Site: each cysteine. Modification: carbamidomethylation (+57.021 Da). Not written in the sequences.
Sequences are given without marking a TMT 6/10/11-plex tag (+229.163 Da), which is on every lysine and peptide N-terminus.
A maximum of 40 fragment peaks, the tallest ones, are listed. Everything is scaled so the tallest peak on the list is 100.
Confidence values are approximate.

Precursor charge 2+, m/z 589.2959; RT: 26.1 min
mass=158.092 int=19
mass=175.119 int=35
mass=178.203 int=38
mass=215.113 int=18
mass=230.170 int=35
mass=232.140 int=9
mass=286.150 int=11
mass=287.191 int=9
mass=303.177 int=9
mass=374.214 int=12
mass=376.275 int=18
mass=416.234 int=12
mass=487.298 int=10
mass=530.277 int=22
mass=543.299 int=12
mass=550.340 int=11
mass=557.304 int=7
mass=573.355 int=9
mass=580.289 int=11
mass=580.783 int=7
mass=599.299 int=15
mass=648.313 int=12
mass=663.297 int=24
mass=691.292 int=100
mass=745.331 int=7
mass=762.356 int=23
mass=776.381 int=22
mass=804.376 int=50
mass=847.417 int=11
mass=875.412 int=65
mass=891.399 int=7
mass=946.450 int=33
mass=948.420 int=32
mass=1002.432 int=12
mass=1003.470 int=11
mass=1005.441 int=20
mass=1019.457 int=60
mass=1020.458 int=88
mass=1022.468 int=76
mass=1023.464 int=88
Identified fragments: y1 (175.119), y2 (232.140), y3 (303.177), y4 (374.214), y5 (487.298), y7 (762.356), y8 (891.399), b1 (287.191), b2 (416.234), b4 (691.292), b5 (804.376), b6 (875.412), b7 (946.450), b8 (1003.470), y1-NH3 (158.092), y2-NH3 (215.113), y3-NH3 (286.150), y7-NH3 (745.331), a4 (663.297), a5 (776.381), a6 (847.417), parent-H2O²⁺ (580.289), parent-NH3²⁺ (580.783), tag ion (230.170)
Match: GEN[+0.9840]CIAAGR
Match probability: 65%
Neutral mass: 1176.577 Da

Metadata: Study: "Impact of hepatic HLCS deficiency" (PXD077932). The sample comes from Mus musculus. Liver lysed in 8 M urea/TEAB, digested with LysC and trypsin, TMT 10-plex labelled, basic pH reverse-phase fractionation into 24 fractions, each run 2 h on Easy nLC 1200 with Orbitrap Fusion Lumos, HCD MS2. Conditions of this sample: run type: fraction series; material: liver; genotype: Hlcs floxed; time: 24 h fasted; tmt mix: eGFP-injected control and iCre-injected Hlcs liver knockout; fraction: 15. enzyme=trypsin. The peptide ions were fragmented by HCD; the mass spectrometer was Orbitrap Fusion Lumos.